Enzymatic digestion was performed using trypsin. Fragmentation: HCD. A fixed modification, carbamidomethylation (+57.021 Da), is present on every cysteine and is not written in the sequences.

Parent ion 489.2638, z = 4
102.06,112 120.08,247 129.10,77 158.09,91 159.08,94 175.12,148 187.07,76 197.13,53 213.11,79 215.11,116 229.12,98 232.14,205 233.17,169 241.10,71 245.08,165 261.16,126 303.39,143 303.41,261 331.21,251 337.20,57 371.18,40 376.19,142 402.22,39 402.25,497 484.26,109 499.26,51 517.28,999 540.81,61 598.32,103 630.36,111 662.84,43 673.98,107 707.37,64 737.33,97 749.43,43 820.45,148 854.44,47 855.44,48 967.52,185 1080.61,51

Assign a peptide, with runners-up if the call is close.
{"KHAPCILFIDEIDAVGR": "very high, 99%"}

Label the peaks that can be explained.
517.28: y5, 402.25: y4, 331.21: y3, 120.08: imm. F, 232.14: y2, 967.52: b8, 233.17: int. LF-CO, 245.08: int. DE, 175.12: y1, 820.45: b7, 376.19: int. FID, 261.16: int. LF, 215.11: y2-NH3, 102.06: imm. E, 630.36: y6, 484.26: b8²⁺, 598.32: b10²⁺, 229.12: int. ID, 159.08: int. DA-CO, 158.09: y1-NH3, 187.07: int. DA, 707.37: b6, 540.81: b9²⁺, 337.20: b3, 1080.61: b9, 499.26: y5-H2O, 662.84: b11²⁺, 371.18: int. PCI, 402.22: b7-NH3²⁺

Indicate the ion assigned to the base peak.
The ion at m/z 517.28 is y5, corresponding to the last 5 residues (DAVGR), charge 1+.